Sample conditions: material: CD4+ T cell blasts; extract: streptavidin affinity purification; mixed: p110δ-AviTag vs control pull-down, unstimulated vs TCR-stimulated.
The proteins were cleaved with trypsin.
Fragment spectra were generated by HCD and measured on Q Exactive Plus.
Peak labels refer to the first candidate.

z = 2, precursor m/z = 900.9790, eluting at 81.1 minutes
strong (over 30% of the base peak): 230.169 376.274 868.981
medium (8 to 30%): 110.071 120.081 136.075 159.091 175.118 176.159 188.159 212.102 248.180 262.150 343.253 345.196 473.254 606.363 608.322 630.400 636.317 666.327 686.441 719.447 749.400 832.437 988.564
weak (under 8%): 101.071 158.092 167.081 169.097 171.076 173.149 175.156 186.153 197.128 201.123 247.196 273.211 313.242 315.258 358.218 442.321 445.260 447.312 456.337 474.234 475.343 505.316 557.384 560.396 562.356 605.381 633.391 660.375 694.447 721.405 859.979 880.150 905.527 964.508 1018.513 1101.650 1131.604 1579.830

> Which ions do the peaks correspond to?
101.071 -> Q immonium, 136.075 -> Y immonium, 159.091 -> W immonium, 230.169 -> tag ion, 345.196 -> b1, 376.274 -> y1, 445.260 -> a2, 473.254 -> b2, 505.316 -> y2, 606.363 -> y3, 608.322 -> a3, 636.317 -> b3, 719.447 -> y4, 721.405 -> a4, 749.400 -> b4, 832.437 -> b5-CH4SO, 868.981 -> p-CH4SO^2, 905.527 -> y5, 988.564 -> y6-CH4SO, 1018.513 -> b6-CH4SO, 1101.650 -> y7-CH4SO, 1131.604 -> b7-CH4SO

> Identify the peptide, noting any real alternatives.
[TMT6plex]-DQYLM[Oxidation]WLTQ[Deamidated]K[TMT6plex]
P(correct): 99%
Other possibilities: none close

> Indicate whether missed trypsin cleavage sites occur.
None present.

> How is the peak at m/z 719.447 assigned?
Ion y4 is the peak at m/z 719.447: the last 4 residues (LTQK), charge 1+.